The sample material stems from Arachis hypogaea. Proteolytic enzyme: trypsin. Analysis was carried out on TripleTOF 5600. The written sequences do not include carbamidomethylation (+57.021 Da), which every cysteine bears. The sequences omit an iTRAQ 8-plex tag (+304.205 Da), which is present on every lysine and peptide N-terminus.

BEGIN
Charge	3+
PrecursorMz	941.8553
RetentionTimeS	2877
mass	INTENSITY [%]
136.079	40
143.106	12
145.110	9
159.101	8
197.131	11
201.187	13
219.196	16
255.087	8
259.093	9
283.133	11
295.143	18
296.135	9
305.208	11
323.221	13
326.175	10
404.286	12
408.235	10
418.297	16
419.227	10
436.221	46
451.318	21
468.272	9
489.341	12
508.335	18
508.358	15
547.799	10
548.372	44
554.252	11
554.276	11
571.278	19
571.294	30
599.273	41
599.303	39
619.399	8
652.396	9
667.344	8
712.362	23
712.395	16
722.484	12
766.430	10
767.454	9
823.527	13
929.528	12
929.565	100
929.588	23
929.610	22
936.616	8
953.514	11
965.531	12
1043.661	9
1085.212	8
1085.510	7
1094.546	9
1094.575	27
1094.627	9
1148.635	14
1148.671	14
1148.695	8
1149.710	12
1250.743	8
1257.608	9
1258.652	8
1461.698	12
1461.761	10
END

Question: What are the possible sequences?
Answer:
1. LAYGGAQEYFGITPDLTTLGK | 0.99

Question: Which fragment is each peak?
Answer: 451.318 y1, 508.335 y2, 722.484 y4, 823.527 y5, 936.616 y6, 1148.695 y8, 418.297 b1, 489.341 b2, 652.396 b3, 766.430 b5, 965.531 b7, 1094.575 b8

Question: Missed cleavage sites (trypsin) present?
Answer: Missed sites: 0.